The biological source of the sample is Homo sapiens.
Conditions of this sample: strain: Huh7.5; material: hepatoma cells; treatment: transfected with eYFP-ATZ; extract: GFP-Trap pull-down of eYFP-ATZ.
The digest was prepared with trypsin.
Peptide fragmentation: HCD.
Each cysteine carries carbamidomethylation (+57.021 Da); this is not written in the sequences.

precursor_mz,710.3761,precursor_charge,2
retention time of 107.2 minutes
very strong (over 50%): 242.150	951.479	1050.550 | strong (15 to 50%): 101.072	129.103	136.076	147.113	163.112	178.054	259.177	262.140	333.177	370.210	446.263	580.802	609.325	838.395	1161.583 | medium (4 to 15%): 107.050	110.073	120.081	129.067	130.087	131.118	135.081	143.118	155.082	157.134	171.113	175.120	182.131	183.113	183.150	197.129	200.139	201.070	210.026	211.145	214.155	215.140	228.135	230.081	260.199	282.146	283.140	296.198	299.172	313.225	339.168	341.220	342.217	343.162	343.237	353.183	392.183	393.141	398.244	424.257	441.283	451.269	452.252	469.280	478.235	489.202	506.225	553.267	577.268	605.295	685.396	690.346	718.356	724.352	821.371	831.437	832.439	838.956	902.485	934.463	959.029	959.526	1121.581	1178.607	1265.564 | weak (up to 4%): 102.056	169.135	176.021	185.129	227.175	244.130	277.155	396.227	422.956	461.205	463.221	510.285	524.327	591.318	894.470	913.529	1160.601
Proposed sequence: AGLQVLNDYLADK (0.99)
Molecular formula: C63H102N16O21
Mass error: -2.0 ppm
Intensity explained: 66%
Cleavages seen: 11 of 12
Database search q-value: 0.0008
Species: Homo sapiens
Cleavage: one end was not made by the enzyme
Residues the ladder does not order: A1-G2
Labelled peaks: y1 147.113, y2 262.140, y3 333.177, y4 446.263, y5 609.325, y6 724.352, y7 838.395, y8 951.479, y9 1050.550, y10 1178.607, b2 129.067, b3 242.150, b4 370.210, b5 469.280, y1-H2O 129.103, y1-NH3 130.087, y2-H2O 244.130, y5-H2O 591.318, y7-NH3 821.371, y10-H2O 1160.601, y10-NH3 1161.583, y10-H2O²⁺ 580.802, b4-NH3 353.183, b5-H2O 451.269, b5-NH3 452.252, a2 101.072, a3 214.155, a4 342.217, a5 441.283, internal-GL-CO 143.118, internal-LA-CO 157.134, internal-GL 171.113, internal-LA 185.129, internal-QV-CO 200.139, internal-QV 228.135, internal-YL 277.155, internal-GLQ 299.172, internal-LQV 341.220, internal-LND 343.162, internal-DYL 392.183, internal-NDY 393.141, internal-DYLA 463.221, internal-LNDY 506.225, immonium Y 136.076